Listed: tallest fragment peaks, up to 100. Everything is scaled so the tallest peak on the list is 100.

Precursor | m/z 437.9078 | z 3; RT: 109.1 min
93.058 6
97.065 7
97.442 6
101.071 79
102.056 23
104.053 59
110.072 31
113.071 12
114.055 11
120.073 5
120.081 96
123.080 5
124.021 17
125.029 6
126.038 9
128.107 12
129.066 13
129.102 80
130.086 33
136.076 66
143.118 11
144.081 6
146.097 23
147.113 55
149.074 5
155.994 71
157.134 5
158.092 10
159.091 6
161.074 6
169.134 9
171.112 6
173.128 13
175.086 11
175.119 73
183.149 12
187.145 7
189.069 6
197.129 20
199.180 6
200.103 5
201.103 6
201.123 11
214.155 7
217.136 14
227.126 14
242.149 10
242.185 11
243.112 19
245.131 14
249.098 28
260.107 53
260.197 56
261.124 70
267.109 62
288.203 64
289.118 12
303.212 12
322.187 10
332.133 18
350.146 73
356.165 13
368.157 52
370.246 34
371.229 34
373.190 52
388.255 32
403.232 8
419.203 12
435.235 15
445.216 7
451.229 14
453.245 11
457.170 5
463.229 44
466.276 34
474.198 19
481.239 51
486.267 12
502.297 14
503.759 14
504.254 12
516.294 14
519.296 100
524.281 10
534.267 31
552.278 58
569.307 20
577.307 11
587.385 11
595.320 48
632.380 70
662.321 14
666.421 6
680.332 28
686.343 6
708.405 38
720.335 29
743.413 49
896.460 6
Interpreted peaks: 519.296 y4, 129.102 y1-H2O, 101.071 immonium Q, 350.146 b3-H2O, 632.380 y5, 267.109 b2, 104.053 immonium M, 552.278 b5, 260.197 y2, 147.113 y1, 373.190 internal-QLM, 368.157 b3, 481.239 b4, 743.413 y6-NH3, 463.229 b4-H2O, 371.229 y3-NH3, 370.246 y3-H2O, 130.086 y1-NH3, 388.255 y3, 110.072 immonium H, 534.267 b5-H2O, 680.332 b6, 249.098 b2-H2O, 102.056 a1, 662.321 b6-H2O, 453.245 a4, 242.185 y2-H2O, 524.281 a5
Sequences that fit:
  EHTLAQLMQLK (99%)
PTMs: none | Formula: C57H98N16O17S | Organism: Mus musculus | Neutral mass: 1310.702 Da | Order not fixed by the main ion series: E1-H2

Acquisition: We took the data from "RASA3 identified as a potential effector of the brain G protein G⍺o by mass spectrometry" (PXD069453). Species of origin: Mus musculus. Conditions of this sample: material: whole brain lysate immunoprecipitate; treatment: anti-Gαo IP, GDP; dose: 100 µM nucleotide; extract: gel plug in-gel tryptic digest. The digestion used trypsin. Recorded on Q Exactive Plus.